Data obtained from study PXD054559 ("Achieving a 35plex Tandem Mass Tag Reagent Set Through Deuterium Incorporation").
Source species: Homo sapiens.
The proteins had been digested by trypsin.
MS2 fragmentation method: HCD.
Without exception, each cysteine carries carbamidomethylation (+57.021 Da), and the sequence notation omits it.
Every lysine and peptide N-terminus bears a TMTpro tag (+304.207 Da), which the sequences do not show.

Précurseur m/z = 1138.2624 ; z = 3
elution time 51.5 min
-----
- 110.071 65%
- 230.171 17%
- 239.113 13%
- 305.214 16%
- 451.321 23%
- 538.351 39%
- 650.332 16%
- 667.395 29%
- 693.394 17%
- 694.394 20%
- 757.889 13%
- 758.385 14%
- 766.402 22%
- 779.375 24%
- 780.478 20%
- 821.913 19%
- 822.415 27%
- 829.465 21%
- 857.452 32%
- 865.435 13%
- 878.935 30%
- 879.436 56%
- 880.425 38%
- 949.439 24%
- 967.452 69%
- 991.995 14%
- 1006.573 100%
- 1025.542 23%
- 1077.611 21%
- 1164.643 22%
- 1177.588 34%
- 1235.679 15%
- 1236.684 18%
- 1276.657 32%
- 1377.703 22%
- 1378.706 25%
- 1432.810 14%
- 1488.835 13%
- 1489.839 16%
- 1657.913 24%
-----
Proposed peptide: SEEETSPLVTHQNPAGPVASAPELESK 0.99
Elemental formula: C135[13C]14H240N34[15N]4O52 | Calculated monoisotopic mass: 3411.7655 Da | Mass error: -0.0 ppm | Matched intensity: 80% | Backbone bonds with an ion: 19 of 26 | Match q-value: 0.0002 | Protein: Neutral amino acid transporter A (SLC1A4, P43007) | Protein's organism: Homo sapiens | Neutral mass: 3411.765 Da
Interpreted peaks: 110.07 (imm(H)), 239.11 (internal TH), 305.21 (intact tag), 451.32 (y1), 538.35 (y2), 650.33 (b3), 667.40 (y3), 757.89 (b11 2+), 758.39 (b11 2+ M+1), 779.38 (b4), 780.48 (y4), 821.91 (b12 2+), 822.42 (b12 2+ M+1), 878.94 (b13 2+), 879.44 (b13 2+ M+1), 880.43 (b5), 949.44 (b6-H2O), 967.45 (b6), 1006.57 (y6), 1077.61 (y7), 1164.64 (y8), 1177.59 (b8), 1235.68 (y9), 1236.68 (y9 M+1), 1276.66 (b9), 1377.70 (b10), 1378.71 (b10 M+1), 1488.84 (y12), 1489.84 (y12 M+1)